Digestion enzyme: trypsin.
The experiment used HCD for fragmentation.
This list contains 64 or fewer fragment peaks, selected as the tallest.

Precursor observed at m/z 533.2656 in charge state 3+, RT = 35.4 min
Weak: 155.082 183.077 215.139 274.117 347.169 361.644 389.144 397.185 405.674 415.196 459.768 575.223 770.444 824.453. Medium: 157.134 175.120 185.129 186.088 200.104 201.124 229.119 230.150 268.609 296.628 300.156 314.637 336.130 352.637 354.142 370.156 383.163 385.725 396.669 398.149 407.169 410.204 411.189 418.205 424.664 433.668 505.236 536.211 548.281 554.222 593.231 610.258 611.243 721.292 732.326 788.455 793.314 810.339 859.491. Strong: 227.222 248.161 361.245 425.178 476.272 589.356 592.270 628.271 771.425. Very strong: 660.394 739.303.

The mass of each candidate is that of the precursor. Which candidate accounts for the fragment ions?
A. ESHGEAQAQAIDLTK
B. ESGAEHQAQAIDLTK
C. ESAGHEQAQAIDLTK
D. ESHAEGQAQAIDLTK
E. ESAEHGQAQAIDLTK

D, namely ESHAEGQAQAIDLTK. Matching the b and y ions to the spectrum gives 13 for A, 12 for B, 12 for C, 15 for D and 13 for E.

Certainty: confident, 99%
Matched peaks: 157.134 -> internal AI-CO, 185.129 -> internal AI, 186.088 -> internal GQ, 200.104 -> internal QA, 201.124 -> internal ID-CO, 215.139 -> internal LT, 229.119 -> internal ID, 230.150 -> y2-H2O, 248.161 -> y2, 268.609 -> b5-H2O(2+), 300.156 -> internal AID, 336.130 -> b3-H2O, 354.142 -> b3, 361.245 -> y3, 361.644 -> b7-NH3(2+), 370.156 -> b7(2+), 385.725 -> y7-H2O(2+), 396.669 -> b8-H2O(2+), 397.185 -> a4, 405.674 -> b8(2+), 407.169 -> b4-H2O, 425.178 -> b4, 476.272 -> y4, 536.211 -> b5-H2O, 554.222 -> b5, 589.356 -> y5, 593.231 -> b6-H2O, 611.243 -> b6, 660.394 -> y6, 721.292 -> b7-H2O, 739.303 -> b7, 770.444 -> y7-H2O, 771.425 -> y7-NH3, 788.455 -> y7, 793.314 -> b8-NH3, 810.339 -> b8, 859.491 -> y8